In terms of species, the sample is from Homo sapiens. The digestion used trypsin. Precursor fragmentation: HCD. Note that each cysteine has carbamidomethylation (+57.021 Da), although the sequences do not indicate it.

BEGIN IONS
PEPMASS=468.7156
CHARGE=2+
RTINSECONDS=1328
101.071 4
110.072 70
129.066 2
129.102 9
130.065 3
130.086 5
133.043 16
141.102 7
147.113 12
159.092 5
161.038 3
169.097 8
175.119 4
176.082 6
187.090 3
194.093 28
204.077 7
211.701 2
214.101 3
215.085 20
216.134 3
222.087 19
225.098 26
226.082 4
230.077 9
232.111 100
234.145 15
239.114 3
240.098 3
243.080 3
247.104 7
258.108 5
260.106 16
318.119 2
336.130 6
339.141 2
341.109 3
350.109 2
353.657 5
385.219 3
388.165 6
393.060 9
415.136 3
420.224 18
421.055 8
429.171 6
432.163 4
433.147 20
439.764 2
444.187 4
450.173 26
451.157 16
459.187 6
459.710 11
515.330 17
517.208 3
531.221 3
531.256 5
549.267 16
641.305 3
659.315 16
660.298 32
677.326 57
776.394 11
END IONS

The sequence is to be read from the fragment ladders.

Precursor: m/z 468.7156; charge: 2+; neutral mass: 935.417 Da.

y series | from C-terminus | start H2O + H+ (19.018):
y1 147.113: +128.095 = K
y2 234.145: +87.032 = S
y3 420.224: +186.079 = W
y4 549.267: +129.043 = E
y5 677.326: +128.059 = Q
y6 776.394: +99.068 = V
Between the last y ion and the whole peptide (MH+): 160.03 = C(+57.02)

b series | from N-terminus | start H+ (1.007):
b2 260.106: +259.099 = a gap that fits C(+57.02) + V, or M + Q (order open)
b3 388.165: +128.059 = Q
b4 517.208: +129.043 = E
Final b -> MH+ less water: 401.21 = an unread stretch

CVQEWSK matches; calculated mass 935.417 Da.

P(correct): 99%
Annotated peaks: {"y1": 147.113, "y2": 234.145, "y3": 420.224, "y4": 549.267, "y5": 677.326, "y6": 776.394, "b2": 260.106, "b3": 388.165, "b4": 517.208, "y1-H2O": 129.102, "y1-NH3": 130.086, "y2-H2O": 216.134, "y4-H2O": 531.256, "y5-H2O": 659.315, "y5-NH3": 660.298, "a1": 133.043, "a2": 232.111, "precursor-H2O++": 459.710, "int. QE-H2O": 240.098, "int. QE": 258.108, "int. QEW": 444.187, "int. QEWS": 531.221, "imm Q": 101.071, "imm W": 159.092}